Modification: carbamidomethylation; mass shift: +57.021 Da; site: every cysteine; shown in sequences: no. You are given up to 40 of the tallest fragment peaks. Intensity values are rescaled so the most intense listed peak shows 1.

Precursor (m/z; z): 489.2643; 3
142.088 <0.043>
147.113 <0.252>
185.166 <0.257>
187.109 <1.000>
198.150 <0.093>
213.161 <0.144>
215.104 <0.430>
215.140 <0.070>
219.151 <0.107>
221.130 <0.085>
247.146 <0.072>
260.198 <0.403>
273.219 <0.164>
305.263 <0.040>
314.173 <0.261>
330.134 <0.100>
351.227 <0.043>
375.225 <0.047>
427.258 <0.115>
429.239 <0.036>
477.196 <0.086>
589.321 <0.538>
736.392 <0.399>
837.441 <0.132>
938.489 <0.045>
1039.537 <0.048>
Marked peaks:
147.113  y1
185.166  VL-CO internal
187.109  a2
213.161  VL internal
215.104  b2
215.140  LT internal
219.151  FV-CO internal
247.146  FV internal
260.198  y2
314.173  b3
330.134  VDD internal
375.225  y3
427.258  b4
589.321  y5
736.392  y6
837.441  y7
938.489  y8
1039.537  y9
Top candidate: DVVLTTTFVDDIK (near certain, 99%)
Calculated monoisotopic mass: 1464.7712 Da
Mass error: -0.1 ppm
Explained intensity: 88%
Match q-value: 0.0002

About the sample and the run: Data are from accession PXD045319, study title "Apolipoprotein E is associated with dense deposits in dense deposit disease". The sample is from Homo sapiens. Experimental condition: material: laser-microdissected glomeruli (FFPE kidney biopsy); clinical group: dense deposit disease. Digestion: trypsin.